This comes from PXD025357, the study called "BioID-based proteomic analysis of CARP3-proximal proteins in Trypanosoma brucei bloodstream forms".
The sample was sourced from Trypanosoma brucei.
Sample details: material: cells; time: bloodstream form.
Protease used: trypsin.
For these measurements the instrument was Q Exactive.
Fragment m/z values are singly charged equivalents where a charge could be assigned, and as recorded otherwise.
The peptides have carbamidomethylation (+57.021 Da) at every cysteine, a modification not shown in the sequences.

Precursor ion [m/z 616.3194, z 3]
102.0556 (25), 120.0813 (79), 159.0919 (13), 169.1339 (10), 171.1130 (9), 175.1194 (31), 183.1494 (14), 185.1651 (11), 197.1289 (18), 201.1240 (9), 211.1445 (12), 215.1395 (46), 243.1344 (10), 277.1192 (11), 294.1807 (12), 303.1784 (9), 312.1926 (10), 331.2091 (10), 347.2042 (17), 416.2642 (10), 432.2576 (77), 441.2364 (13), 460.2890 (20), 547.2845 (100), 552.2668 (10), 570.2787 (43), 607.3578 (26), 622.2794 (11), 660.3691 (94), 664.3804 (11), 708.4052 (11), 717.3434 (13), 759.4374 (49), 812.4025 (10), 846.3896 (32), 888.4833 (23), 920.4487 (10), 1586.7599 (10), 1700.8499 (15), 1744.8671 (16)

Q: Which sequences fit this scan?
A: ELPLTEEFEVIDTGVR (99%)

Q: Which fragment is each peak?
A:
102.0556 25 a1
120.0813 79 Imm-F
159.0919 13 ?
169.1339 10 ?
171.1130 9 ?
175.1194 31 y1
183.1494 14 int(LP-CO)
185.1651 11 ?
197.1289 18 ?
201.1240 9 ?
211.1445 12 int(LP)
215.1395 46 a2
243.1344 10 b2
277.1192 11 int(EF)
294.1807 12 ?
303.1784 9 ?
312.1926 10 a3
331.2091 10 y3
347.2042 17 ?
416.2642 10 ?
432.2576 77 y4
441.2364 13 int(PLTE)
460.2890 20 ?
547.2845 100 y5
552.2668 10 ?
570.2787 43 int(PLTEE)
607.3578 26 ?
622.2794 11 ?
660.3691 94 y6
664.3804 11 ?
708.4052 11 ?
717.3434 13 int(PLTEEF)
759.4374 49 y7
812.4025 10 b7
846.3896 32 ?
888.4833 23 y8
920.4487 10 ?
1586.7599 10 ?
1700.8499 15 ?
1744.8671 16 ?

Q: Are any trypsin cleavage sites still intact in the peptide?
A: None were missed.

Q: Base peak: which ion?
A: The ion y5 accounts for m/z 547.2845: the last 5 residues (DTGVR), charge 1+.